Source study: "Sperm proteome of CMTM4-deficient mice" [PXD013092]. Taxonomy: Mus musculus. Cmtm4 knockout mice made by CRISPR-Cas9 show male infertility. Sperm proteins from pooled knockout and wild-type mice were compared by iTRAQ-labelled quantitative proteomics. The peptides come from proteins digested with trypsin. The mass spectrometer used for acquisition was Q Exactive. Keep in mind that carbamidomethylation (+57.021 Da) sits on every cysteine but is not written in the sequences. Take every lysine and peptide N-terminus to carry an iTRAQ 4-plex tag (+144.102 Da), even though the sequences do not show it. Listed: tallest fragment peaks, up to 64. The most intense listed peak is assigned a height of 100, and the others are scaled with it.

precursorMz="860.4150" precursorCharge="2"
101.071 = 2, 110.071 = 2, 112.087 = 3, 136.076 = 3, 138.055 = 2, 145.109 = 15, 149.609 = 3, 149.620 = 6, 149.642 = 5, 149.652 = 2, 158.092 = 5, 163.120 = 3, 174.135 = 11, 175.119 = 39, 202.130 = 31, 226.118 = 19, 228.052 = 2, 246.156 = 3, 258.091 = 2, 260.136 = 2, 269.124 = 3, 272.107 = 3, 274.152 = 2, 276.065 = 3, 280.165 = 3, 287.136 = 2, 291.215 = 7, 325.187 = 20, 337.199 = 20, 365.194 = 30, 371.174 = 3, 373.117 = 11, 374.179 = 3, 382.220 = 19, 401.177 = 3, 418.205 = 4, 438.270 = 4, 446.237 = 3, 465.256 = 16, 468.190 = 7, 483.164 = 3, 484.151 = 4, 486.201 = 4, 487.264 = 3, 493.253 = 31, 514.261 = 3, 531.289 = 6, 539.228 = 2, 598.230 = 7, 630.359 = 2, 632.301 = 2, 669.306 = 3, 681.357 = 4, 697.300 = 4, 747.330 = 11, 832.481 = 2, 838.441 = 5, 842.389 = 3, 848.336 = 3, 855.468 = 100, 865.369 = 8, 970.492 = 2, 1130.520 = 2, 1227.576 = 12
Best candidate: GYQPCDPQVIQDR
Match probability: 99%
Molecular formula: C70[13C]3H114N21[15N]O24S | Mass error: -0.8 ppm | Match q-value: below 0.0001 | Protein: Spectrin beta chain, erythrocytic (Sptb, P15508) | Protein positions: 591-603 | Taxon: Mus musculus | Order not shown by the fragments: P7-Q8, Q11-D12
Annotation:
* 101.07 = imm. Q
* 112.09 = imm. R-17
* 136.08 = imm. Y
* 145.11 = intact tag
* 158.09 = y1-17
* 174.14 = a1
* 175.12 = y1
* 202.13 = b1
* 226.12 = QP internal
* 258.09 = PC internal
* 276.07 = CD internal
* 325.19 = PQV internal
* 337.20 = a2
* 365.19 = b2
* 373.12 = PCD internal
* 401.18 = y3-17
* 418.21 = y3
* 438.27 = PQVI internal
* 465.26 = a3
* 493.25 = b3
* 514.26 = y4-17
* 531.29 = y4
* 598.23 = PCDPQ internal
* 630.36 = y5
* 681.36 = PQVIQD internal
* 697.30 = PCDPQV internal
* 838.44 = y7-17
* 848.34 = b6-17
* 855.47 = y7
* 865.37 = b6
* 970.49 = y8
* 1130.52 = y9
* 1227.58 = y10